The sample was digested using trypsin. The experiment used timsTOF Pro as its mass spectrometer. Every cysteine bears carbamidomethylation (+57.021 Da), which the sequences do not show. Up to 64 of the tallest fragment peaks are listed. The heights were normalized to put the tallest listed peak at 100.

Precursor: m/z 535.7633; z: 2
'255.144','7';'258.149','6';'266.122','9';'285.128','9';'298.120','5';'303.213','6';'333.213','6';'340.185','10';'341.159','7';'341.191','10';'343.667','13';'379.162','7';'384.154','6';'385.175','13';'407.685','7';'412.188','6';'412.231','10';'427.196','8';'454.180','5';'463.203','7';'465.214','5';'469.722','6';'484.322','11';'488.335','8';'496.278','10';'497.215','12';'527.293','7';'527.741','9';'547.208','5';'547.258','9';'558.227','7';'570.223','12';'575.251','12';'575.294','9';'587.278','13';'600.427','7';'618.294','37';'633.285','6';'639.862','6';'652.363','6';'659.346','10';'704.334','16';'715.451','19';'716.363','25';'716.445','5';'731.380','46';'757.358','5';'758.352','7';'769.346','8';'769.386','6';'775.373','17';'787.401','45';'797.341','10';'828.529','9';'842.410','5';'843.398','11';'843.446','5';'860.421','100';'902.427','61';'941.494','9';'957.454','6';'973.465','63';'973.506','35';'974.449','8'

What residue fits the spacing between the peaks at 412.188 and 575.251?
For a gap of 163.063, the match is tyrosine (Y), with residue mass 163.063.

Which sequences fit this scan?
PADAGYYSVK [0.99]

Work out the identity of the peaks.
973.465 y9
902.427 y8
787.401 y7
716.363 y6
575.251 b6
659.346 y5
496.278 y4
384.154 internal GYY
333.213 y3
412.188 b5
769.386 y7-H2O